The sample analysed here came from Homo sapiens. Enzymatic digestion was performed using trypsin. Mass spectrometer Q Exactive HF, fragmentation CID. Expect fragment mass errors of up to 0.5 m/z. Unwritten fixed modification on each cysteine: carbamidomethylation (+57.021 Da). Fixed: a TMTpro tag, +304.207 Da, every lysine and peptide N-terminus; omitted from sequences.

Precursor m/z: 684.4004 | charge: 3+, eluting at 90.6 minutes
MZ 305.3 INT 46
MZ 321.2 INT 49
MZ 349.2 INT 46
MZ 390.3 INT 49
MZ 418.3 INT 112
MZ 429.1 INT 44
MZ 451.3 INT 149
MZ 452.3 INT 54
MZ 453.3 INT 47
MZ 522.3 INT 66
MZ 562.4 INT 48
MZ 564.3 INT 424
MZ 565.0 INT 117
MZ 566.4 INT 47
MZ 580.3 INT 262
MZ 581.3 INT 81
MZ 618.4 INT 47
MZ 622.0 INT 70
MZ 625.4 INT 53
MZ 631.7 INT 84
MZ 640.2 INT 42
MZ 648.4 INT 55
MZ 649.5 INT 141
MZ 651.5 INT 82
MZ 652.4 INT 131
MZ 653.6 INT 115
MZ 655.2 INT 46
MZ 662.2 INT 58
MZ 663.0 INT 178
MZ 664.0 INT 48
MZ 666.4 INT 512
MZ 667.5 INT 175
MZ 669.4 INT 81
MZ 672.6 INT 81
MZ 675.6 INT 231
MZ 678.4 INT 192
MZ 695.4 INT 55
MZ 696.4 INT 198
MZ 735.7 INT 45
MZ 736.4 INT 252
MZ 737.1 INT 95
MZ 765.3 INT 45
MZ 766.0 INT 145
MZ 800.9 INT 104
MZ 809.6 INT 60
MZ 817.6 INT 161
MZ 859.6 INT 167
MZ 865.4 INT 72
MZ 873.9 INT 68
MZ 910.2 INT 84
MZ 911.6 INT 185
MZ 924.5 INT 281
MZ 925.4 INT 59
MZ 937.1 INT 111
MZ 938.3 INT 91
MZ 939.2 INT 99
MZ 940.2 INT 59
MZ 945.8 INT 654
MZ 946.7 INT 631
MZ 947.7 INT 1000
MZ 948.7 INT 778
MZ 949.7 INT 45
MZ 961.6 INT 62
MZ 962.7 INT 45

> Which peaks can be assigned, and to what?
451.3 = y1 +K | 580.3 = y2 +E | 695.4 = y3 +D | 564.3 = y4²⁺ +K | 622.0 = y5²⁺ +D | 817.6 = y8²⁺ +YDL | 418.3 = b1 +L | 696.4 = b3 +YD | 809.6 = b4 +L | 924.5 = b5 +D | 800.9 = b8²⁺ +KDE | 562.4 = y2-H2O | 390.3 = a1 | 736.4 = b7²⁺ or y7²⁺ | 452.3 = y1+i | 925.4 = b5+i

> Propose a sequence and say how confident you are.
  LYDLDKDEK, probability 99%

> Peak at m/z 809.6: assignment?
The identity of the m/z 809.6 peak is b4: the first 4 residues (LYDL), charge 1+.